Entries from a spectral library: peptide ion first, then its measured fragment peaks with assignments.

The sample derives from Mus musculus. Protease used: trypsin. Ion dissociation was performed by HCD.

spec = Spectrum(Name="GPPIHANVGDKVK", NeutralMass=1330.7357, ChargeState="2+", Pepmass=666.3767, peak_list=[(110.071, 128, "imm. H"), (127.086, 999, "a2"), (129.102, 465, "y1-H2O"), (130.086, 94, "y1-NH3"), (147.112, 208, "y1"), (155.081, 666, "b2"), (183.149, 52), (209.103, 30, "HA internal"), (224.139, 31, "a3"), (228.170, 36, "y2-H2O"), (234.123, 69, "b3-H2O"), (244.129, 34, "DK internal"), (246.181, 146, "y2"), (252.134, 434, "b3"), (267.108, 33), (283.139, 30), (308.196, 30, "PPI internal"), (325.223, 93), (337.223, 194, "a4"), (365.217, 76, "b4"), (374.275, 118, "y3"), (389.145, 35), (400.218, 35, "VGDK internal"), (407.155, 47), (474.281, 62, "a5"), (484.268, 141, "y9++"), (502.276, 189, "b5"), (543.787, 63, "b11++"), (545.319, 34, "a6"), (546.324, 87, "y5"), (553.243, 45), (564.811, 28), (573.313, 100, "b6"), (579.324, 62), (584.316, 43, "b12-H2O++"), (589.337, 106, "y11++"), (593.321, 151, "b12++"), (594.262, 68), (632.350, 42, "PIHANV internal"), (637.863, 166, "y12++"), (645.392, 55, "y6"), (648.333, 30), (657.369, 83, "prec-H2O++"), (684.367, 59), (687.357, 44, "b7"), (722.357, 56), (759.435, 167, "y7"), (786.426, 98, "b8"), (803.415, 54), (804.400, 67), (821.426, 49), (830.471, 358, "y8"), (843.446, 46, "b9"), (932.494, 75), (949.520, 38, "y9-H2O"), (958.473, 183, "b10"), (967.530, 496, "y9"), (1013.551, 42), (1031.562, 53), (1080.614, 143, "y10"), (1086.567, 70, "b11"), (1159.656, 34, "y11-H2O"), (1177.666, 556, "y11"), (1185.636, 33, "b12")])
P(correct): 99%